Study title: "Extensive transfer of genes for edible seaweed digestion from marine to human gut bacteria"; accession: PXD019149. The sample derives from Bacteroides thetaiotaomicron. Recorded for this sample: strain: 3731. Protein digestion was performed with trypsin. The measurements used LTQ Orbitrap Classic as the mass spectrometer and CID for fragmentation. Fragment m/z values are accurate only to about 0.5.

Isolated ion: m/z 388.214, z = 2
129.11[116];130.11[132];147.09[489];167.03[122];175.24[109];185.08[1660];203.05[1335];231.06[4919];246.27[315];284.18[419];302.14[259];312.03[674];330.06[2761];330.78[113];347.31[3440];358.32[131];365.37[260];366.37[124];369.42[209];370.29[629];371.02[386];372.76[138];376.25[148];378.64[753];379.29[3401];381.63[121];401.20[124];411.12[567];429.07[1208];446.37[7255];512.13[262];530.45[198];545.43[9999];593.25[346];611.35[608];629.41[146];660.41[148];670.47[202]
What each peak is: 147.09 [y1 +K], 246.27 [y2 +V], 347.31 [y3 +T], 446.37 [y4 +V], 545.43 [y5 +V], 231.06 [b2 +DD], 330.06 [b3 +V], 429.07 [b4 +V], 312.03 [b3-H2O], 411.12 [b4-H2O], 611.35 [b6-H2O], 203.05 [a2], 302.14 [a3], 379.29 [parent-H2O^2]
Proposed peptide: DDVVTVK, 99%
Formula: C33H58N8O13
Calculated mass: 774.4123 Da